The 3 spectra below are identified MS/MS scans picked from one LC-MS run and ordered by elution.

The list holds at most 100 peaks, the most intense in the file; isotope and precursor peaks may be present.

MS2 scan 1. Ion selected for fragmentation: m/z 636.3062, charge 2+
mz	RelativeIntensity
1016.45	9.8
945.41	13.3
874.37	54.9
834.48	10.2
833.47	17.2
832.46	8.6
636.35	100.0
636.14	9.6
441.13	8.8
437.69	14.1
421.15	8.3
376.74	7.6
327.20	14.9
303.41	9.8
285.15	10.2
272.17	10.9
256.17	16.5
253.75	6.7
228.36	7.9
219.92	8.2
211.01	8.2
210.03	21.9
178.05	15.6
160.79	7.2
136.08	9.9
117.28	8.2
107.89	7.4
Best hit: AALAAPC(+57.02)TDEPR [very likely, 90%]
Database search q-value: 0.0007
Peak annotations:
b3: 256.17
y2: 272.17
b4: 327.20
y7^2: 437.69
y7: 874.37
y8: 945.41
y9: 1016.45

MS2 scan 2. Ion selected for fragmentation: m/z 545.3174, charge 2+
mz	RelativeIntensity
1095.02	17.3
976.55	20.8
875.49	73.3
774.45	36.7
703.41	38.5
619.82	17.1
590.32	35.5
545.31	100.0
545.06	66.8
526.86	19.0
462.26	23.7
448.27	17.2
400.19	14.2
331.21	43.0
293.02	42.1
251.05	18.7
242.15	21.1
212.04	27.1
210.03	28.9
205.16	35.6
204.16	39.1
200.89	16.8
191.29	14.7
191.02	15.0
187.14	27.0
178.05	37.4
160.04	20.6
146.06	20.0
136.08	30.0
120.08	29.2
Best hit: ITTALQSLSR [near certain, 99%]
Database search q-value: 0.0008
Peak annotations:
a2: 187.14
y4: 462.26
y5: 590.32
y6: 703.41
y7: 774.45
y8: 875.49
y9: 976.55

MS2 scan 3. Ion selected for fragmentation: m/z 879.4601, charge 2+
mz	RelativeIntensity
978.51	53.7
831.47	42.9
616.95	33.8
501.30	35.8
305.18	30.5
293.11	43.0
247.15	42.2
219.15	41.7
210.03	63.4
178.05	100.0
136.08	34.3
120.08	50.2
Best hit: VFYELQFSDKPVGTK [very likely, 90%]
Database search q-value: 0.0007
Peak annotations:
imm(F): 120.08
imm(Y): 136.08
a2: 219.15
b2: 247.15
internal-YE: 293.11
y3: 305.18
y5: 501.30
y8: 831.47
y9: 978.51

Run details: The digesting enzyme was trypsin. Instrument used: Q Exactive. Fragmentation used: HCD.